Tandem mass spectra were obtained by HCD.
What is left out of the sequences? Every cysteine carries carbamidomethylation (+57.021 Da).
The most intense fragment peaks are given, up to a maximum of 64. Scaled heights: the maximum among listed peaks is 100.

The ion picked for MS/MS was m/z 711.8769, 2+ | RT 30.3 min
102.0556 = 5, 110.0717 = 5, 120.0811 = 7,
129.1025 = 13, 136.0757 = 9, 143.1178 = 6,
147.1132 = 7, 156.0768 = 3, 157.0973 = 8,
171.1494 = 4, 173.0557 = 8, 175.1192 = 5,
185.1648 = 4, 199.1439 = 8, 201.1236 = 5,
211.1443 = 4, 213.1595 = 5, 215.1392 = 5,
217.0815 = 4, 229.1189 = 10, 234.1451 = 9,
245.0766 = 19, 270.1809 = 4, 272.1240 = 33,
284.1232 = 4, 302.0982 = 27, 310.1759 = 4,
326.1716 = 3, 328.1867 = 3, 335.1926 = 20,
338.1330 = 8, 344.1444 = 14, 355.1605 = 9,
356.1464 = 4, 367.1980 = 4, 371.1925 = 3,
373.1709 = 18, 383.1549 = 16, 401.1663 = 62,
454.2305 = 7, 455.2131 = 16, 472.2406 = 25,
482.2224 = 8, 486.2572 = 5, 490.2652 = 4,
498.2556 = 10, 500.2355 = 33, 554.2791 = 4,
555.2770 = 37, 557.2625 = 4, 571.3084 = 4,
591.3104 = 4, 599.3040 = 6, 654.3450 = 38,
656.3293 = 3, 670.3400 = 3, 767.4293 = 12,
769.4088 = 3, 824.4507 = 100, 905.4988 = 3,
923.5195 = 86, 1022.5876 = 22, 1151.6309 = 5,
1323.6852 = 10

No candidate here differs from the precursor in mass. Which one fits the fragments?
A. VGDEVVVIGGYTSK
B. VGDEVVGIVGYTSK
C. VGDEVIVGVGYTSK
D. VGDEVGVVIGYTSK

Option B, VGDEVVGIVGYTSK.

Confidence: 99%
Fragment ions:
mz,ion
102.0556,imm(E)
129.1025,a2
136.0757,imm(Y)
147.1132,y1
157.0973,b2
171.1494,VV-CO internal
173.0557,GD internal
185.1648,IV-CO internal
199.1439,VV internal
201.1236,EV-CO internal
213.1595,IV internal
217.0815,DE-CO internal
229.1189,EV internal
234.1451,y2
245.0766,DE internal
270.1809,VGI internal
272.1240,b3
302.0982,GDE internal
310.1759,EVV-H2O internal
328.1867,EVV internal
335.1926,y3
344.1444,DEV internal
373.1709,a4
383.1549,b4-H2O
401.1663,b4
472.2406,a5
482.2224,b5-H2O
498.2556,y4
500.2355,b5
555.2770,y5
571.3084,a6
599.3040,b6
654.3450,y6
656.3293,b7
767.4293,y7
769.4088,b8
824.4507,y8
923.5195,y9
1022.5876,y10
1151.6309,y11
1323.6852,y13